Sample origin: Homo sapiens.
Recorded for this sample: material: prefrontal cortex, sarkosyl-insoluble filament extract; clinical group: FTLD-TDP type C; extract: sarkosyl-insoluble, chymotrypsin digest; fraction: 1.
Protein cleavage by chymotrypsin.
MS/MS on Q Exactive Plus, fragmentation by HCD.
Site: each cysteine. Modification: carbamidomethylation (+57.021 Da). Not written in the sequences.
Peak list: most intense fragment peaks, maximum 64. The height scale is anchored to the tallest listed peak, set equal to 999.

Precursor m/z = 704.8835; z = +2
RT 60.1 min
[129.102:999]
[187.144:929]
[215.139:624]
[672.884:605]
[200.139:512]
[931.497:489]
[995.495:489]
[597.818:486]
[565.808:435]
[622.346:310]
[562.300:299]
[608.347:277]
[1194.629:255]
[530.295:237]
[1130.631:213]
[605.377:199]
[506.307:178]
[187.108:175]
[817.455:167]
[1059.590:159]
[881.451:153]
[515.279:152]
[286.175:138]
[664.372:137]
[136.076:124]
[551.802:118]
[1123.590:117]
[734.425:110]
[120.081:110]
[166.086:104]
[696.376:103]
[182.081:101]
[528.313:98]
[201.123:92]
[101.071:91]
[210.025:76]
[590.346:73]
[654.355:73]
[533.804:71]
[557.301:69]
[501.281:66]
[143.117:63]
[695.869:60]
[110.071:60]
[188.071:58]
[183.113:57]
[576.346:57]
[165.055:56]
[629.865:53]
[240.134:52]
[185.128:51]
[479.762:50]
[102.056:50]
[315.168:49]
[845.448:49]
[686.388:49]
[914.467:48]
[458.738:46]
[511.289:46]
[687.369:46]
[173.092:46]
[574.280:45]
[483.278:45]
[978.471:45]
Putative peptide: TLAKNM(ox)EVRAIF - very high, 99%
Molecular formula: C62H105N17O18S
Theoretical neutral mass: 1407.7544 Da
Precursor error: -1.4 ppm
Intensity explained: 66%
Cleavages seen: 10 of 11
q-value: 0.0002
Organism: Homo sapiens
Precursor neutral mass: 1407.752 Da
Peak labels: imm(E) at 102.056, imm(F) at 120.081, y1+ at 166.086, internal LA at 185.128, a2+ at 187.144, internal AK at 200.139, b2+ at 215.139, b3+ at 286.175, y4+ at 506.307, b5-NH3+ at 511.289, b5+ at 528.313, y9++ at 562.300, b10++ at 565.808, y10++ at 597.818, y5+ at 605.377, b11++ at 622.346, y11++ at 654.355, parent-CH4SO++ at 672.884, parent-NH3++ at 696.376, y6+ at 734.425, y7-CH4SO+ at 817.455, y7+ at 881.451, y8-CH4SO+ at 931.497, y8-NH3+ at 978.471, y8+ at 995.495, y9-CH4SO+ at 1059.590, y9+ at 1123.590, y10-CH4SO+ at 1130.631, y10+ at 1194.629